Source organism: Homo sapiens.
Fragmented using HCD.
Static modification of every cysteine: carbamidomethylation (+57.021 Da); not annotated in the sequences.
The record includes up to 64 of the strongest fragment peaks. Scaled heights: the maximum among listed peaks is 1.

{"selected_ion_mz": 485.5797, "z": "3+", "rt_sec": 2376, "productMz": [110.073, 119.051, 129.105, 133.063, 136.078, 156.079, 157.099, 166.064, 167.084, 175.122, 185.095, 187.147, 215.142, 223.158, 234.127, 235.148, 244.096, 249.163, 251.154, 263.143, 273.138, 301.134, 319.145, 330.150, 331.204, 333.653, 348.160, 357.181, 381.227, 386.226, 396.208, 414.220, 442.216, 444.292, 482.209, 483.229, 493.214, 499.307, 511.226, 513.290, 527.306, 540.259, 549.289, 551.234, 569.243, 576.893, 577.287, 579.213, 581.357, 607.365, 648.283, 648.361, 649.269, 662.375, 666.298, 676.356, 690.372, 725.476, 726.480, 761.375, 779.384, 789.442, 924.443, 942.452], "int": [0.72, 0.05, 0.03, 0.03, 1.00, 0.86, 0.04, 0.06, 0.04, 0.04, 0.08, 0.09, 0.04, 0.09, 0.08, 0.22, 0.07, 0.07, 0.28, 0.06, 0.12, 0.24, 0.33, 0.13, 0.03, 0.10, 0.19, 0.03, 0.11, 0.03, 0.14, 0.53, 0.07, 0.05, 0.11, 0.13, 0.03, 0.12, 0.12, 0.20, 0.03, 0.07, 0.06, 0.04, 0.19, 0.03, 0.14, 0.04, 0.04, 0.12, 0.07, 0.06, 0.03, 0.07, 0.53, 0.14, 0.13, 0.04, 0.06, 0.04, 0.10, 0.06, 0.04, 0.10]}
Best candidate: VYLHYLPSYYH
Reliability: 99%
Mods: none
Mass error: +9.8 ppm
Share of listed intensity explained: 77%
Bond coverage: 9 of 10
Protein: m7GpppX diphosphatase (DCPS, Q96C86)
Taxon: Homo sapiens
Ions assigned: 136.078 is imm. Y, 156.079 is y1, 110.073 is imm. H, 414.220 is internal-YLH, 666.298 is y5, 319.145 is y2, 251.154 is internal-LH, 301.134 is y2-H2O, 235.148 is a2, 513.290 is b4, 569.243 is y4, 348.160 is internal-PSY, 577.287 is internal-YLHY, 676.356 is b5, 330.150 is internal-PSY-H2O, 511.226 is internal-PSYY, 482.209 is y3, 942.452 is y7, 779.384 is y6, 333.653 is y5++, 223.158 is internal-LH-CO, 185.095 is internal-PS, 648.283 is y5-H2O, 540.259 is y8++, 263.143 is b2, 789.442 is b6, 648.361 is a5, 924.443 is y7-H2O, 167.084 is internal-PS-H2O, 761.375 is y6-H2O, 157.099 is internal-PS-CO, 551.234 is y4-H2O, 527.306 is internal-LHYL